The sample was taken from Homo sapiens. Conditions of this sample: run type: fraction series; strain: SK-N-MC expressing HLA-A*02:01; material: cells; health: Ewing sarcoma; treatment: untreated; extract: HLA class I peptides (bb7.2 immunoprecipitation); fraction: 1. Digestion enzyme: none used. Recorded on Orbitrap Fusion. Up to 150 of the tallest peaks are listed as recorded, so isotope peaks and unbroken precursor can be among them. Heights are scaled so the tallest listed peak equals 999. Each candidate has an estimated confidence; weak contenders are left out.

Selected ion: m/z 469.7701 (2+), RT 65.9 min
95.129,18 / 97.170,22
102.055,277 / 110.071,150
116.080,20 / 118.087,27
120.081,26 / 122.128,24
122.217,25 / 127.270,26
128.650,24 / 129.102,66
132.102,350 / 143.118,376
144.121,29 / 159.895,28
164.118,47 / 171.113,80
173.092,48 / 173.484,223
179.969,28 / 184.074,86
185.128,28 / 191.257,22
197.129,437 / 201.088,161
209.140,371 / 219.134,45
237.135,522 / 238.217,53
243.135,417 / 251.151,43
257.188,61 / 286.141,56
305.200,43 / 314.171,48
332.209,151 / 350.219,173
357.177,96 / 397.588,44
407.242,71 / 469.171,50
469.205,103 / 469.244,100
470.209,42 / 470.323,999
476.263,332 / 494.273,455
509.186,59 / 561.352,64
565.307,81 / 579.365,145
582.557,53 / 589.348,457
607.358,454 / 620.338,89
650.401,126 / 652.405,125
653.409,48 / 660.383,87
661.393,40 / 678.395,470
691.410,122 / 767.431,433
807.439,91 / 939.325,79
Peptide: HVIGSLAEI
Reliability: 0.99
Close rivals: none close
Theoretical neutral mass: 937.5233 Da
Precursor error: +2.5 ppm
Explained intensity: 59%
Bond coverage: 7 of 8
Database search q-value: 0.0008
From protein: Importin-8 (IPO8, O15397)
Location: 435-443
Species: Homo sapiens
Order not fixed by the main ion series: H1-V2
Identified fragments: 102.06 [immonium E]; 110.07 [immonium H]; 132.10 [y1]; 143.12 [internal-IG-CO]; 144.12 [internal-IG-CO iso1]; 171.11 [internal-IG]; 173.09 [internal-AE-CO]; 185.13 [internal-LA]; 201.09 [internal-AE]; 209.14 [a2]; 237.14 [b2]; 243.14 [y2-H2O]; 314.17 [y3-H2O]; 332.21 [b3-H2O]; 350.22 [b3]; 407.24 [b4]; 476.26 [b5-H2O]; 494.27 [b5]; 579.37 [a6]; 589.35 [b6-H2O]; 607.36 [b6]; 650.40 [a7]; 660.38 [b7-H2O]; 661.39 [b7-H2O iso1]; 678.40 [b7]; 807.44 [b8]